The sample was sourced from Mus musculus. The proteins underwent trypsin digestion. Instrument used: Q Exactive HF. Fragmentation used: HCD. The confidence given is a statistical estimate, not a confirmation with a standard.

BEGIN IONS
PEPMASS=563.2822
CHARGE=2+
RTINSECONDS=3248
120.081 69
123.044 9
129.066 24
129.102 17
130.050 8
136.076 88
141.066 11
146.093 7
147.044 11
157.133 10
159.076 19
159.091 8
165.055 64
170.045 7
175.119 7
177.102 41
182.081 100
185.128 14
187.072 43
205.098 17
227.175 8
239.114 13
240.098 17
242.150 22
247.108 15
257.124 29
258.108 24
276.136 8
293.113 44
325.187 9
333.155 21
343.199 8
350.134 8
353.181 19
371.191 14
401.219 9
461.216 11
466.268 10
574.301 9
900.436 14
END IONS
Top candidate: GFQQILAGEY, 99%
Molecular formula: C52H76N12O16 | Theoretical neutral mass: 1124.5502 Da | Bond coverage: 5 of 9 | Taxon: Mus musculus | Precursor neutral mass: 1124.550 Da | Cleavage: one end was not made by the enzyme | Residues the ladder does not order: G1-F2, L6-E9
Peak labels: y1 = 182.081; b2 = 205.098; b3 = 333.155; b4 = 461.216; b5 = 574.301; y2-H2O = 293.113; y3-H2O = 350.134; a2 = 177.102; int(AG) = 129.066; int(LA-CO) = 157.133; int(GE-CO) = 159.076; int(LA) = 185.128; int(GE) = 187.072; int(IL) = 227.175; int(AGE-H2O) = 240.098; int(QI) = 242.150; int(QQ) = 257.124; int(AGE) = 258.108; int(FQ) = 276.136; int(LAGE) = 371.191; immonium F = 120.081; immonium Y = 136.076